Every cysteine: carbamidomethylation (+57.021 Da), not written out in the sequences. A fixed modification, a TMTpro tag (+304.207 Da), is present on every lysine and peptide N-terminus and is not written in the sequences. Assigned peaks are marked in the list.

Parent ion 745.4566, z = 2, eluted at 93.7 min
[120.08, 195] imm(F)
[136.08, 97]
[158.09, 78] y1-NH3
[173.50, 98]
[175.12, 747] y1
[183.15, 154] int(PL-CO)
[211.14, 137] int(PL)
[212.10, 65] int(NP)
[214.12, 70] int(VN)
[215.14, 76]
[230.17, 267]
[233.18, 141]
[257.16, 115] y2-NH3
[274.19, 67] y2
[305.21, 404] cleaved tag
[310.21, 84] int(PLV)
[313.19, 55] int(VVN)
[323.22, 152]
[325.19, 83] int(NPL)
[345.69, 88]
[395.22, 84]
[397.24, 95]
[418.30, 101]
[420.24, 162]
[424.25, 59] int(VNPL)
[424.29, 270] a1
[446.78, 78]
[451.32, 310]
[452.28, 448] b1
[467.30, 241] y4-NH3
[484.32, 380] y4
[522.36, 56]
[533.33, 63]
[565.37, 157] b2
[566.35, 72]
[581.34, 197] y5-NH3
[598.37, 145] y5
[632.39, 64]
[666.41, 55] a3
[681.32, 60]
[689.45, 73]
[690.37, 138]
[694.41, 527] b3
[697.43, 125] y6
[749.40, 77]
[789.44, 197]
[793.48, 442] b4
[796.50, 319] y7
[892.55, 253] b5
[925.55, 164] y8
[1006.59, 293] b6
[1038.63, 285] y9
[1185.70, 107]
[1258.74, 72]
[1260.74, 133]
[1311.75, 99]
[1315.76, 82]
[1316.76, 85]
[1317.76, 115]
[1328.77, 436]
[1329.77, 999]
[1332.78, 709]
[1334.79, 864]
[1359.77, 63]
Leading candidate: FLEVVNPLVR (almost certain)
Modified residues: only the fixed ones
Formula: C64[13C]7H117N15[15N]2O17
Intensity explained: 51%
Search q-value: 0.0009
Protein match: Microtubule-actin crosslinking factor 1 (Macf1, M9MMM9)
Position in protein: 3230-3239
Protein's organism: Rattus norvegicus
Precursor neutral mass: 1488.899 Da
Order taken from the database: P7-L8

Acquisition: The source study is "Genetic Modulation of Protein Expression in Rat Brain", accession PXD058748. The biological material was derived from Rattus norvegicus. Conditions of this sample: material: whole brain. The peptides come from proteins digested with trypsin. Which instrument and fragmentation? Orbitrap Fusion and HCD.